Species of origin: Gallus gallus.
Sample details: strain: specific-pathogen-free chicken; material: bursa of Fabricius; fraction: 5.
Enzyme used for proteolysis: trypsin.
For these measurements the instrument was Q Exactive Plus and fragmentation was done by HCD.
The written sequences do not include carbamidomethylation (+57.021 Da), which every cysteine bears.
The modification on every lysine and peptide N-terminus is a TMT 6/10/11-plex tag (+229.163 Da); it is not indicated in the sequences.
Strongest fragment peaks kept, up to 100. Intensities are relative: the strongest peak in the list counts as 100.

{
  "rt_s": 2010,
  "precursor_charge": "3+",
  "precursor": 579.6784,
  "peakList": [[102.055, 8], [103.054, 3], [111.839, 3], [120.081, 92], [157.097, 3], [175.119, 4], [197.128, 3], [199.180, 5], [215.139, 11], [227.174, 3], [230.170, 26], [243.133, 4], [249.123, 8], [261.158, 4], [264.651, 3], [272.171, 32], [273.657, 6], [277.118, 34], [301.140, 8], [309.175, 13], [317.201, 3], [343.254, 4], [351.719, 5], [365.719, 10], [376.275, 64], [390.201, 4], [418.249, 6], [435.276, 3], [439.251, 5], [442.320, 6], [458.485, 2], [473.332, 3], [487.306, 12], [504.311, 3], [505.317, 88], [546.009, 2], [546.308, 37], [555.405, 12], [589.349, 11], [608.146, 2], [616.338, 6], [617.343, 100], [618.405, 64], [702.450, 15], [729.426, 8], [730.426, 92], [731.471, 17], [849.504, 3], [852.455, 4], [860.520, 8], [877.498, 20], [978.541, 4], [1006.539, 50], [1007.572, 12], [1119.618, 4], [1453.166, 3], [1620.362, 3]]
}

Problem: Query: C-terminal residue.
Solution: Lysine, i.e. K.

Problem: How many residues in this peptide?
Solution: 11 amino acid residues.

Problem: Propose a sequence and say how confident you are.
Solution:
#1 STQAIFEILEK (confident)

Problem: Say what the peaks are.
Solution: 376.275 y1 | 505.317 y2 | 618.405 y3 | 860.520 y5 | 317.201 b1 | 418.249 b2 | 546.308 b3 | 617.343 b4 | 730.426 b5 | 877.498 b6 | 1006.539 b7 | 1119.618 b8 | 487.306 y2-H2O | 589.349 a4 | 849.504 a6 | 978.541 a7 | 199.180 internal IL-CO | 215.139 internal EI-CO | 227.174 internal IL | 243.133 internal EI | 249.123 internal FE-CO | 261.158 internal IF | 277.118 internal FE | 390.201 internal IFE | 102.055 E immonium | 120.081 F immonium | 230.170 tag ion

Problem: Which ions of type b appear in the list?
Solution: b1, b2, b3, b4, b5, b6, b7 and b8.